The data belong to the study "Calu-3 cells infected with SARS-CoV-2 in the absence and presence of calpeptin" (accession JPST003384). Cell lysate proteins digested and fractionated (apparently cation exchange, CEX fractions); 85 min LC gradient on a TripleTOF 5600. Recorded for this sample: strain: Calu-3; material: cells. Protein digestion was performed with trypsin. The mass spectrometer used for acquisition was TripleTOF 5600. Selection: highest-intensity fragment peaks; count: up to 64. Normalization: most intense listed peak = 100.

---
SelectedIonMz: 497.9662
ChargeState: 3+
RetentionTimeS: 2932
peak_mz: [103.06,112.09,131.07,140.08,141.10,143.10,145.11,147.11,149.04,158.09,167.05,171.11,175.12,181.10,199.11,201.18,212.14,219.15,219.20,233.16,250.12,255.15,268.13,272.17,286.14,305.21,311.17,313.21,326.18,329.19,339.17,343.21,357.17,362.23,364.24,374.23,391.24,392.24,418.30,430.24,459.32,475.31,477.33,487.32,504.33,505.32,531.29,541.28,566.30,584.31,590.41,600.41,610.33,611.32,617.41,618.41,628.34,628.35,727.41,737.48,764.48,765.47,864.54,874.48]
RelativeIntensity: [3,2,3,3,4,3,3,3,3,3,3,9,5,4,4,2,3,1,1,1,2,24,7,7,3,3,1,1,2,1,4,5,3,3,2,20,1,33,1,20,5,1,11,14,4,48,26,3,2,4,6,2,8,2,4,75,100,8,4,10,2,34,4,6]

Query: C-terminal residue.
Arginine, written R.

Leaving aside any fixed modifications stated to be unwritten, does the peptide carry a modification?
Yes, this peptide carries an iTRAQ 8-plex tag on the N-terminus.

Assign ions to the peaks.
mz,ion
175.12,y_1+ +R
272.17,y_2+ +P
343.21,y_3+ +A
430.24,y_4+ +S
531.29,y_5+ +T
628.34,y_6+ +P
727.41,y_7+ +V
874.48,y_8+ +F
392.24,b_1+ +[iTRAQ8plex]-S
505.32,b_2+ +I
618.41,b_3+ +L
765.47,b_4+ +F
864.54,b_5+ +V
158.09,y_1-NH3+
255.15,y_2-NH3+
326.18,y_3-NH3+
610.33,y_6-H2O+
611.32,y_6-NH3+
487.32,b_2-H2O+
600.41,b_3-H2O+
477.33,a_2+
590.41,a_3+
737.48,a_4+
171.11,int. PT-CO
199.11,int. PT
112.09,imm(R-NH3)
305.21,tag ion

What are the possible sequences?
[iTRAQ8plex]-SILFVPTSAPR
Probability: 0.99

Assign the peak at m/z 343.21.
That peak, m/z 343.21, is y_3+: the last 3 residues (APR), charge 1+.

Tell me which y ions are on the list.
y1, y2, y3, y4, y5, y6, y7 and y8.